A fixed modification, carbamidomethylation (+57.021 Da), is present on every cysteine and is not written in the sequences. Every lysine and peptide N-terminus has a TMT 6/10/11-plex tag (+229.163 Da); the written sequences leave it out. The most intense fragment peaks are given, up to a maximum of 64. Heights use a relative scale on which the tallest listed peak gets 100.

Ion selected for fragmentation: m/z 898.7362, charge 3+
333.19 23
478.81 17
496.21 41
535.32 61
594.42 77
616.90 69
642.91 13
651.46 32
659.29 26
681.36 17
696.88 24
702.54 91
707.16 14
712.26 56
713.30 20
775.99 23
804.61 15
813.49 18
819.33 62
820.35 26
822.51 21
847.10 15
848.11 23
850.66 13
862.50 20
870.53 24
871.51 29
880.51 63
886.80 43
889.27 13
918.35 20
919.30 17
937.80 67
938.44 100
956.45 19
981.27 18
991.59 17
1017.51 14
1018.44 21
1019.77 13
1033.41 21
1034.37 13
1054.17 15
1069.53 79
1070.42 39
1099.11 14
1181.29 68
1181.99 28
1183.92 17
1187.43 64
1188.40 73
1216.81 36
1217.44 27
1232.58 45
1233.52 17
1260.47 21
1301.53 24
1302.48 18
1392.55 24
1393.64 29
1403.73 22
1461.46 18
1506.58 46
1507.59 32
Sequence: FSTM(+15.99)PFLYCN(+0.98)PGDVCYYASR
Reliability: 85%
Also possible: none of these (prob. 15%)
Modified residues: oxidation on M4 and deamidation on N10
Elemental formula: C118[13C]4H173N26[15N]O36S3
Error: +2.4 ppm
Explained intensity: 53%
Measured neutral mass: 2693.187 Da
Residues the ladder does not order: F1-M4, P5-F6, P11-G12
Matched peaks:
333.19 23 y3
478.81 17 b6^2
496.21 41 y4
535.32 61 ?
594.42 77 y10^2
616.90 69 b8^2
642.91 13 y11-H2O^2
651.46 32 y11^2
659.29 26 y5
681.36 17 ?
696.88 24 ?
702.54 91 ?
707.16 14 ?
712.26 56 b4
713.30 20 b4+i
775.99 23 ?
804.61 15 ?
813.49 18 y13^2
819.33 62 y6
820.35 26 y6+i
822.51 21 b12-H2O^2
847.10 15 ?
848.11 23 ?
850.66 13 ?
862.50 20 ?
870.53 24 ?
871.51 29 ?
880.51 63 ?
886.80 43 ?
889.27 13 b13^2
918.35 20 y7
919.30 17 ?
937.80 67 ?
938.44 100 b14^2 or b6-H2O
956.45 19 b6
981.27 18 ?
991.59 17 ?
1017.51 14 ?
1018.44 21 b15^2
1019.77 13 ?
1033.41 21 y8
1034.37 13 y8+i
1054.17 15 ?
1069.53 79 b7
1070.42 39 b7+i
1099.11 14 ?
1181.29 68 b17^2
1181.99 28 ?
1183.92 17 ?
1187.43 64 y10
1188.40 73 ?
1216.81 36 b18^2
1217.44 27 ?
1232.58 45 b8
1233.52 17 b8+i
1260.47 21 b19^2
1301.53 24 ?
1302.48 18 ?
1392.55 24 b9
1393.64 29 ?
1403.73 22 ?
1461.46 18 ?
1506.58 46 ?
1507.59 32 ?

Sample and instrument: This sample is of Homo sapiens origin. For digestion, trypsin was used. Measured on Orbitrap Fusion (CID). Low-resolution MS/MS; allow 0.5 m/z on fragment masses.